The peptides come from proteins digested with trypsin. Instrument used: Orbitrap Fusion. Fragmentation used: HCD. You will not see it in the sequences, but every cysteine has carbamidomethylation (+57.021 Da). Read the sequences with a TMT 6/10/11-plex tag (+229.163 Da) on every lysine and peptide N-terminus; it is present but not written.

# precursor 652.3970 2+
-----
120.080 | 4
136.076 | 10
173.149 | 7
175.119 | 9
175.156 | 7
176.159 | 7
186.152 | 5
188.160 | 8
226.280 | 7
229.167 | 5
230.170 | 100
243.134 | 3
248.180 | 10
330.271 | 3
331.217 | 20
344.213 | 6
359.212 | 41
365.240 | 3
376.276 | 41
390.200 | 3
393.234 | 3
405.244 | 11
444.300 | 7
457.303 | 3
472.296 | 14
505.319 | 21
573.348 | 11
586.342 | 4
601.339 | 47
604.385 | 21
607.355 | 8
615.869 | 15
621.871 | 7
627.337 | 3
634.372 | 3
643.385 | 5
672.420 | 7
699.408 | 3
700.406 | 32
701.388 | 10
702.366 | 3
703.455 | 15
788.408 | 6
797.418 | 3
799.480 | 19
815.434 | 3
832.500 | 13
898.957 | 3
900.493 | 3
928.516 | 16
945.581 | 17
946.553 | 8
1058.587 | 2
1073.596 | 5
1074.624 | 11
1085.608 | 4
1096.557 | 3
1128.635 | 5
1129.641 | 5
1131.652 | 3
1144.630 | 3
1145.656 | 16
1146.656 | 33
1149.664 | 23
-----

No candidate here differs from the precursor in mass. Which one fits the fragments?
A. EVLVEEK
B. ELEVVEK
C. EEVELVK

Answer: B
b and y ion matches: 7 for A, 12 for B and 4 for C.

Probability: 99%
Peaks accounted for:
m/z 230.17: tag ion
m/z 601.34: b3
m/z 359.21: b1
m/z 376.28: y1
m/z 700.41: b4
m/z 505.32: y2
m/z 604.39: y3
m/z 331.22: a1
m/z 799.48: b5
m/z 945.58: y6
m/z 928.52: b6
m/z 703.46: y4
m/z 472.30: b2
m/z 832.50: y5
m/z 573.35: a3
m/z 444.30: a2
m/z 643.39: precursor-H2O^2
m/z 243.13: internal LE